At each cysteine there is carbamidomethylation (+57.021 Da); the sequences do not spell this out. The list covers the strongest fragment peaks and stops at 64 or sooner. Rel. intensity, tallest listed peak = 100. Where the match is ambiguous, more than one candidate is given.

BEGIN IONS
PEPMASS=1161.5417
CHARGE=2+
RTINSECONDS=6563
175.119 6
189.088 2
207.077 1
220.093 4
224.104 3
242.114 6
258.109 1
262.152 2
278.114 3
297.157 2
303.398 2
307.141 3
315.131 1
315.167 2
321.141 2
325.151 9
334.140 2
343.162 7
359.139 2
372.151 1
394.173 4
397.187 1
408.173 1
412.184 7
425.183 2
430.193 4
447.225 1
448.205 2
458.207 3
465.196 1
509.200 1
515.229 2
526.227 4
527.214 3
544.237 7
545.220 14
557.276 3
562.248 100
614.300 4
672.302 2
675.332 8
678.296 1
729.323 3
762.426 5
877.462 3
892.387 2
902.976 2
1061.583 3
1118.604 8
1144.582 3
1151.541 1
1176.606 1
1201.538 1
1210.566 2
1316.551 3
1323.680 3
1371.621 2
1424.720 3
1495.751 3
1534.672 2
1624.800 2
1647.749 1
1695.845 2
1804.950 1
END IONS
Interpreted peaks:
y2 +SN	220.093
y3 +T	321.141
y4 +S	408.173
y5 +G	465.196
y6 +P	562.248
y7 +I	675.332
b3 +YGG	278.114
b4 +F	425.183
b11	1201.538
b14 +DFA	1534.672
b15 +L	1647.749
y6-H2O	544.237
y6-NH3	545.220
a4	397.187
int ST	189.088
int PGS-H2O	224.104
int PGS	242.114
int DFA	334.140
int PGST	343.162
int PTC	359.139
int PGSTS	430.193
int DFAL	447.225
int PTCV	458.207
int PTCVV	557.276
int PTCVVD	672.302
Peptide: YGGFYGPTCVVDFALIPGSTSN
Certainty: 99%
Mods: only the fixed ones; Chemical formula: C106H152N24O33S; Calculated monoisotopic mass: 2321.0674 Da; Mass error: +0.6 ppm; Termini: one end was not made by the enzyme

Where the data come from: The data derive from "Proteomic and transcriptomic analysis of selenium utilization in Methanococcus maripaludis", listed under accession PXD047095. The sample material stems from Methanococcus maripaludis. enzyme=trypsin. Instrument: Q Exactive; fragmentation: HCD.